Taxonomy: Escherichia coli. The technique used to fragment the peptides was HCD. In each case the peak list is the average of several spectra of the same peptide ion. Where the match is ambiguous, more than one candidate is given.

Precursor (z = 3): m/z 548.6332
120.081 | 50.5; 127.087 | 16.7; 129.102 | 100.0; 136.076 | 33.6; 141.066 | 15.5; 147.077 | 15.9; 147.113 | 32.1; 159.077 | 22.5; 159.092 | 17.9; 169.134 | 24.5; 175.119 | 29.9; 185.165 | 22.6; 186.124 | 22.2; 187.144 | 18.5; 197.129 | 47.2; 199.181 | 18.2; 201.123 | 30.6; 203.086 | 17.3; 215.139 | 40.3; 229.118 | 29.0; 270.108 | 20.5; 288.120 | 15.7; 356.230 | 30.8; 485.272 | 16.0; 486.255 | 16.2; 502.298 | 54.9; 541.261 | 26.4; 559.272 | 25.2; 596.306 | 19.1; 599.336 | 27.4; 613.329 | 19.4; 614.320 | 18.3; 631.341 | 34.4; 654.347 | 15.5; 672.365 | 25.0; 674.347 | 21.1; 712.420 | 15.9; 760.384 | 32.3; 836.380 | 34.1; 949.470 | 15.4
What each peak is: 141.07 b2-H2O, 147.08 y1, 159.08 b2, 270.11 b3-H2O, 288.12 b3, 356.23 GGKI internal, 485.27 y5-NH3, 502.30 y5, 541.26 b6-H2O, 559.27 b6, 613.33 y6-H2O, 614.32 y6-NH3, 631.34 y6, 654.35 b7-H2O, 760.38 y7
Best candidate: ASEISALIVEEGGKIQ, probability 0.99
Mods: none; Share of listed intensity explained: 33%; Bond coverage: 7 of 15; Species: Escherichia coli; Residues the ladder does not order: A1-S2, I4-A6, L7-V9, G12-I15